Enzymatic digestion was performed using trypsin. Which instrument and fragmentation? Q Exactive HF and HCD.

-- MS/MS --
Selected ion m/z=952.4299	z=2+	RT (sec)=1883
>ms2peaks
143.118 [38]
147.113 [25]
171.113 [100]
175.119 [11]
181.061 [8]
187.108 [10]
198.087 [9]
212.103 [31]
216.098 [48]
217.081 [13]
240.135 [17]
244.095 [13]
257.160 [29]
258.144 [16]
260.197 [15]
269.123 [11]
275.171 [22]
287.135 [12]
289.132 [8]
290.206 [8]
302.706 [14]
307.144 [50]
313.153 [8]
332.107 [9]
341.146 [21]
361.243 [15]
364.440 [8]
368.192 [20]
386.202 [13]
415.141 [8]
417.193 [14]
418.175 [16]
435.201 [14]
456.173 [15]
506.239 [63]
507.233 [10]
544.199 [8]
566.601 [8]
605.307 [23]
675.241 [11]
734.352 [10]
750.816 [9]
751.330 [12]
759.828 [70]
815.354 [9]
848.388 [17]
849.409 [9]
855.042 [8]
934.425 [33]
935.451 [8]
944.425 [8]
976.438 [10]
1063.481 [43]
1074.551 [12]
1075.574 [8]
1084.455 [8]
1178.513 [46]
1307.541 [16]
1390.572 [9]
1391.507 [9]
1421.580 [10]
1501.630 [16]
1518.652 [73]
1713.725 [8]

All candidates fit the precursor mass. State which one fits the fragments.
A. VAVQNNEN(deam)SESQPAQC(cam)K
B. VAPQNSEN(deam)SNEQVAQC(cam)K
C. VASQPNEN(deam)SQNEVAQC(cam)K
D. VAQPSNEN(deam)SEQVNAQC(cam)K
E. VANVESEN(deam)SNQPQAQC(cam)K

Answer: C

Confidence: 0.99
Matched peaks: 171.113 b2, 1518.652 y13, 759.828 y13++, 506.239 y4, 307.144 y2, 216.098 int. SQ, 1178.513 y10, 1063.481 y9, 143.118 a2, 212.103 int. PN, 147.113 y1, 605.307 y5, 341.146 int. PNE, 368.192 b4-H2O, 240.135 b3-H2O, 848.388 y7, 1501.630 y13-NH3, 258.144 b3, 418.175 y3-NH3, 1307.541 y11, 456.173 int. PNEN(deam), 417.193 y3-H2O, 435.201 y3, 386.202 b4, 244.095 int. NE, 287.135 int. ASQ, 269.123 int. ASQ-H2O, 734.352 y6, 1421.580 y12, 976.438 y8, 815.354 y14-NH3++, 332.107 int. EN(deam)S, 198.087 int. SQ-H2O, 750.816 y13-H2O++, 289.132 y2-H2O, 313.153 int. SQP